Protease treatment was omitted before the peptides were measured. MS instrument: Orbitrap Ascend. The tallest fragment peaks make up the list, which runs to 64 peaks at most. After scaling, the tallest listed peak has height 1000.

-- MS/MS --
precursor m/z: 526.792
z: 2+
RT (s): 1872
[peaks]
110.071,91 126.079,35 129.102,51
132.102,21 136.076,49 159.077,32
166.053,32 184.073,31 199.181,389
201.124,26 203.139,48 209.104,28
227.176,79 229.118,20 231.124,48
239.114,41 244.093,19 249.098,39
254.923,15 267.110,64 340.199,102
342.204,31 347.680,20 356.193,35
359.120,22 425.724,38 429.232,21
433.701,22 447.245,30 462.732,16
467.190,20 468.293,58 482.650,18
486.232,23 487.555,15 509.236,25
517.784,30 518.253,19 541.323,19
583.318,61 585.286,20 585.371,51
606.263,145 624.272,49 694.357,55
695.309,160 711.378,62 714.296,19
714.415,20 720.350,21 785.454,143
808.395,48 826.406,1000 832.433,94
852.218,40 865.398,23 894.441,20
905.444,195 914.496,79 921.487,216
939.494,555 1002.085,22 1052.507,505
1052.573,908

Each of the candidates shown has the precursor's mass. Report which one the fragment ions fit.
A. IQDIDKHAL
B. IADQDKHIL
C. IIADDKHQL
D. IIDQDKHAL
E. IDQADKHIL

IIDQDKHAL (D). For the b and y ions, the match counts are 9 for A, 4 for B, 5 for C, 14 for D and 5 for E.

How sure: firm
Explained peaks: 110.071 = immonium H, 132.102 = y1, 199.181 = a2, 201.124 = internal ID-CO, 203.139 = y2, 209.104 = internal HA, 227.176 = b2, 229.118 = internal ID, 244.093 = internal DQ, 340.199 = y3, 342.204 = b3, 347.680 = y6-NH3^2, 356.193 = y6^2, 359.120 = internal DQD, 425.724 = b7^2, 468.293 = y4, 517.784 = parent-H2O^2, 583.318 = y5, 585.286 = b5, 694.357 = y6-NH3, 711.378 = y6, 808.395 = y7-H2O, 826.406 = y7, 832.433 = b7-H2O, 921.487 = b8, 939.494 = y8, 1052.573 = parent
Likely co-fragmented peptide: HEAEPVRTL, 2+, precursor 526.28. Ions: 267.110 = b2, 467.190 = b4, 585.371 = y5, 714.415 = y6, 785.454 = y7, 914.496 = y8